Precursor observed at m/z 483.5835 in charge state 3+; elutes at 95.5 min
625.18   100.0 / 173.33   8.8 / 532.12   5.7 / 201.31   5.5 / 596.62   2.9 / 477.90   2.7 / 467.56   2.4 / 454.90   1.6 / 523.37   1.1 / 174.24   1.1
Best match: SLGEESWHFK[+229.1629]
Certainty: 0.99
Elemental formula: C64[13C]4H98N15[15N]O19
Precursor mass error: -0.8 ppm
Cleavages seen: 5 of 9
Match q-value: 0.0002
Protein: Neural cell adhesion molecule 1 (Ncam1, P13595)
Position in protein: 540-549
Organism: Mus musculus
Precursor neutral mass: 1447.729 Da
Marked peaks: 173.33 = a2, 201.31 = b2, 467.56 = y5^2+, 477.90 = prec-H2O^3+, 523.37 = y2, 532.12 = y6^2+, 596.62 = y7^2+, 625.18 = y8^2+

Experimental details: Taxonomy: Mus musculus. Conditions of this sample: strain: C2C12; material: myoblast cells; treatment: APEX-galectin-1 proximity labeling; extract: streptavidin enrichment of biotinylated proteins. Digest: trypsin. Data were collected with CID fragmentation on Orbitrap Fusion. MS2 resolution: low (0.5 m/z tolerance).